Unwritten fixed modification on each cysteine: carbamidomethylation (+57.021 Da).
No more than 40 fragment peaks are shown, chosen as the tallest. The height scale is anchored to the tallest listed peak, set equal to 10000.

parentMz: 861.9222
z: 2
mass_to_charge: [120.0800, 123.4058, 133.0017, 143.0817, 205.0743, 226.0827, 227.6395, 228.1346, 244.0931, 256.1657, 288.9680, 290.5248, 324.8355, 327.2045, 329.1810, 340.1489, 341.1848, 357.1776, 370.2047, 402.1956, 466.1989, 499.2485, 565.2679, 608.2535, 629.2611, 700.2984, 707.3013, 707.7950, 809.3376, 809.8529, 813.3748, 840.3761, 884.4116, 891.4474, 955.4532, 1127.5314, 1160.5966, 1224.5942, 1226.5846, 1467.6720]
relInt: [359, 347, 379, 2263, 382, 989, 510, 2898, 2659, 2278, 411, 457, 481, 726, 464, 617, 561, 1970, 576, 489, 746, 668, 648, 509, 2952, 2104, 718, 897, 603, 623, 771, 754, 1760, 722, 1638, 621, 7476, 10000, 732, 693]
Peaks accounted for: 466.1989 is y_4; 629.2611 is y_5; 700.2984 is y_6; 813.3748 is y_7; 884.4116 is y_8; 955.4532 is y_9; 1127.5314 is y_11; 1224.5942 is y_12; 1467.6720 is y_14; 143.0817 is b_1; 256.1657 is b_2; 370.2047 is b_3; 499.2485 is b_4; 402.1956 is y_4-CH4SO; 1160.5966 is y_12-CH4SO; 226.0827 is internal-NE-H2O; 228.1346 is internal-IN; 244.0931 is internal-NE; 327.2045 is internal-AAAL; 357.1776 is internal-INE
Candidate sequences: {"[Carbamyl]-VINEPTAAALAYGM[Oxidation]DK": "high, 85%"}
Modified residues: carbamylation on the N-terminus and oxidation on M14 | Intensity explained: 80% | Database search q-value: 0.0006 | Precursor neutral mass: 1721.830 Da

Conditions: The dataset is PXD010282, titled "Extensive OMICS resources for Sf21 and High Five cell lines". The study's record names Spodoptera frugiperda and Trichoplusia ni. Sample conditions: strain: High Five; material: cells; extract: tryptic peptides, high pH reversed-phase prefractionated; method: MaxQuant Andromeda peak list, HCD FTMS. The enzyme used for digestion was trypsin. Note that fragments of known charge are reported as if singly charged.